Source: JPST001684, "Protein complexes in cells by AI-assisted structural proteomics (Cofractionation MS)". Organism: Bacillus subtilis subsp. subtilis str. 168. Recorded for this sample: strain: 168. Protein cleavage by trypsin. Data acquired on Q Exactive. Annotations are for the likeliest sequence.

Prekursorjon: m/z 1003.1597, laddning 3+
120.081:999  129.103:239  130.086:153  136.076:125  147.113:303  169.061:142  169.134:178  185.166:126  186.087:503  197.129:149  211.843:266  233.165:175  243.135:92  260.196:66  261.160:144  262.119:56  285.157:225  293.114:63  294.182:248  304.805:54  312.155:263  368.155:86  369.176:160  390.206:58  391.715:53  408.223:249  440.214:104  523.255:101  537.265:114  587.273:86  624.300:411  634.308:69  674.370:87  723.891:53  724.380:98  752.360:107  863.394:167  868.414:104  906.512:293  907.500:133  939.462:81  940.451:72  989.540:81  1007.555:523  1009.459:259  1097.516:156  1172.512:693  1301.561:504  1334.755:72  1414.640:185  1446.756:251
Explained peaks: {"147.11": "y(1)+", "294.18": "y(2)+", "408.22": "y(3)+", "537.27": "y(4)+", "624.30": "y(5)+", "752.36": "y(6)+", "1009.46": "y(8)+", "1172.51": "y(9)+", "1301.56": "y(10)+", "1414.64": "y(11)+", "390.21": "b(3)+", "906.51": "b(7)+", "1007.56": "b(8)+", "1446.76": "b(13)+", "723.89": "b(13)++", "129.10": "y(1)-H2O+", "130.09": "y(1)-NH3+", "863.39": "y(7)-NH3+", "989.54": "b(8)-H2O+", "169.13": "internal PV-CO", "197.13": "internal PV", "233.17": "internal FI-CO", "243.14": "internal LE", "261.16": "internal FI", "262.12": "internal FN", "293.11": "internal EY", "312.16": "internal PVD", "369.18": "internal PVDG", "440.21": "internal PVDGA", "120.08": "imm(F)", "136.08": "imm(Y)"}
Sequences that fit:
- KFNIE(+14.02)FITPVDGAFLEYEQQSENFK (moderate, 80%)